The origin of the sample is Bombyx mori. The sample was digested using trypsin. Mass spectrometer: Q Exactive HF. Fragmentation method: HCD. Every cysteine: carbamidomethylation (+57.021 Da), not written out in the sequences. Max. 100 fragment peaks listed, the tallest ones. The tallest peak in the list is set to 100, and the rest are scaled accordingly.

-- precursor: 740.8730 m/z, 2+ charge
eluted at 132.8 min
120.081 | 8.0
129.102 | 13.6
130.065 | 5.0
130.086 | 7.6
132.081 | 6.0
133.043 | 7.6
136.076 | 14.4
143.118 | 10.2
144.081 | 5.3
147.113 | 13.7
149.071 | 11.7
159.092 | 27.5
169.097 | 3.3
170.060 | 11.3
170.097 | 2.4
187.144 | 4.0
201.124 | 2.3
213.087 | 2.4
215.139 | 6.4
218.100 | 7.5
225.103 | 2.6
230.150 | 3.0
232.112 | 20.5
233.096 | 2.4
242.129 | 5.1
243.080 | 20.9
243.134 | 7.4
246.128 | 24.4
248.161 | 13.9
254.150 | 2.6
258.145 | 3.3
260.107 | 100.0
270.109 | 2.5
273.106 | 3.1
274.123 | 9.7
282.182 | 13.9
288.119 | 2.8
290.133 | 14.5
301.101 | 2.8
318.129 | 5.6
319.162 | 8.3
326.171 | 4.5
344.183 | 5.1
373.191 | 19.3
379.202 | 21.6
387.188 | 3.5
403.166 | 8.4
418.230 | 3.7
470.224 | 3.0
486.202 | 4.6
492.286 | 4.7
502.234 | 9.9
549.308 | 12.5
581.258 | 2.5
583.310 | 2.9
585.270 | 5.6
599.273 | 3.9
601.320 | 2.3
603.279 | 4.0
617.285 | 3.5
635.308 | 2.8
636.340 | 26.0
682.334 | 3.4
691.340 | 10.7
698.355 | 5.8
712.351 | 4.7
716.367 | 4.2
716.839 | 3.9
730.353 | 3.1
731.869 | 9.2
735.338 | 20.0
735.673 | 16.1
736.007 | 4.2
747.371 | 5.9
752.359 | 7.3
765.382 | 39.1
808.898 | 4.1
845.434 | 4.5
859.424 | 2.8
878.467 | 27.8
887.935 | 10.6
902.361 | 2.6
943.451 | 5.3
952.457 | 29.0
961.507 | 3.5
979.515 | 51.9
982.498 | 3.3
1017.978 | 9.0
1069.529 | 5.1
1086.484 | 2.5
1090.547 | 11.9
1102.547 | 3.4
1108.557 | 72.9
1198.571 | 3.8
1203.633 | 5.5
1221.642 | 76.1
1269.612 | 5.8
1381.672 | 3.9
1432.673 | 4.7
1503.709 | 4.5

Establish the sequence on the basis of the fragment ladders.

The precursor at m/z 740.8730, charge 2+, has a neutral mass of 1479.731 Da.

We read the y series from the C-terminus, starting from water plus a proton (19.018):
y1 147.113: +128.095 = K
y2 248.161: +101.048 = T
y3 379.202: +131.041 = M
y4 492.286: +113.084 = L/I
y5 549.308: +57.022 = G
y6 636.340: +87.032 = S
y7 765.382: +129.042 = E
y8 878.467: +113.085 = L/I
y9 979.515: +101.048 = T
y10 1108.557: +129.042 = E
y11 1221.642: +113.085 = L/I
y12 1381.672: +160.030 = C(+57.02)
Whole peptide (MH+) minus the last y ion: 99.07 = V

Stepping through the b ions from the N-terminus, beginning from a proton (1.007):
b2 260.107: +259.100 = maybe C(+57.02) + V, or M + Q; order not shown
b3 373.191: +113.084 = L/I
b4 502.234: +129.043 = E
b5 603.279: +101.045 = T
b6 716.367: +113.088 = L/I
b? 1102.547: +386.180 = an unassigned stretch
The whole peptide (MH+ - H2O) lies 360.18 above the last b ion, matching an unassigned stretch

The peptide VCIETIESGIMTK is the match, with a theoretical mass of 1479.731 Da. Caveat: nothing in these steps tells L from I.

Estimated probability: 99%
Fragment annotation: 260.107 [b2] | 1221.642 [y11] | 1108.557 [y10] | 979.515 [y9] | 765.382 [y7] | 878.467 [y8] | 636.340 [y6] | 246.128 [internal-CI-CO] | 379.202 [y3] | 232.112 [a2] | 373.191 [b3] | 248.161 [y2] | 147.113 [y1] | 129.102 [y1-H2O] | 549.308 [y5] | 1090.547 [y10-H2O] | 691.340 [y12²⁺] | 502.234 [b4] | 274.123 [internal-CI] | 731.869 [prec-H2O²⁺] | 403.166 [internal-CIE] | 133.043 [Imm-C(cam)] | 130.086 [y1-NH3] | 243.134 [internal-IE] | 215.139 [internal-TI] | 747.371 [y7-H2O] | 698.355 [b6-H2O] | 585.270 [b5-H2O] | 1203.633 [y11-H2O] | 344.183 [internal-IET] | 492.286 [y4] | 326.171 [internal-IET-H2O] | 716.367 [b6] | 603.279 [b5] | 187.144 [internal-TI-CO] | 1381.672 [y12] | 387.188 [internal-IESG] | 961.507 [y9-H2O] | 1102.547 [b10] | 682.334 [y12-H2O²⁺] | 258.145 [internal-SGI] | 230.150 [y2-H2O] | 233.096 [internal-MT]